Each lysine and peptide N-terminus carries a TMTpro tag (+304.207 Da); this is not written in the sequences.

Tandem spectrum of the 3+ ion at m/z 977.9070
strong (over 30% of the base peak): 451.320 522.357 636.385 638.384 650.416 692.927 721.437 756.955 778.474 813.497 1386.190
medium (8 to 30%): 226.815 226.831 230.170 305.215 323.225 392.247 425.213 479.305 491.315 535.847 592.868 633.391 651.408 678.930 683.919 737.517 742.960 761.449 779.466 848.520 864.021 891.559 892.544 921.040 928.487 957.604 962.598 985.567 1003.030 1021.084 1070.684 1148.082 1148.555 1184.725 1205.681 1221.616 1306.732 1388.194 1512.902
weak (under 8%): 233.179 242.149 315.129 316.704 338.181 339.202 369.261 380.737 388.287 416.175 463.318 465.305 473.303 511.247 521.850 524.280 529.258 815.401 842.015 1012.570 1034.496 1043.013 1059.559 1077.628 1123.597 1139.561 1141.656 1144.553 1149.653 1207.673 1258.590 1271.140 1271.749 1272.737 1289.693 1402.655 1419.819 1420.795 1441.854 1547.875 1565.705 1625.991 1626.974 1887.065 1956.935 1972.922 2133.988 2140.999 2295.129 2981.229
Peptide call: KGYINSLGALTGGQ(+0.98)ALQQAK [99%]
Theoretical neutral mass: 2930.7011 Da | Backbone bonds with an ion: 17 of 19 | Order taken from the database: G2-Y3
Ions assigned:
  451.320 y1
  522.357 y2
  650.416 y3
  778.474 y4
  891.559 y5
  962.598 y6
  1205.681 y9
  1306.732 y10
  1419.819 y11
  1547.875 y13
  737.517 b1
  369.261 b1 2+
  957.604 b3
  479.305 b3 2+
  1070.684 b4
  535.847 b4 2+
  1184.725 b5
  592.868 b5 2+
  1271.749 b6
  636.385 b6 2+
  692.927 b7 2+
  1441.854 b8
  721.437 b8 2+
  1512.902 b9
  756.955 b9 2+
  1625.991 b10
  813.497 b10 2+
  864.021 b11 2+
  921.040 b13 2+
  985.567 b14 2+
  1021.084 b15 2+
  1077.628 b16 2+
  1141.656 b17 2+
  633.391 y3-NH3
  761.449 y4-NH3
  1289.693 y10-NH3
  683.919 b7-H2O 2+
  1012.570 b15-NH3 2+
  242.149 LQ internal
  315.129 GGQ(+0.98)A internal
  305.215 tag ion

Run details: The protein sample was treated with trypsin for digestion. Instrument | Orbitrap Fusion Lumos.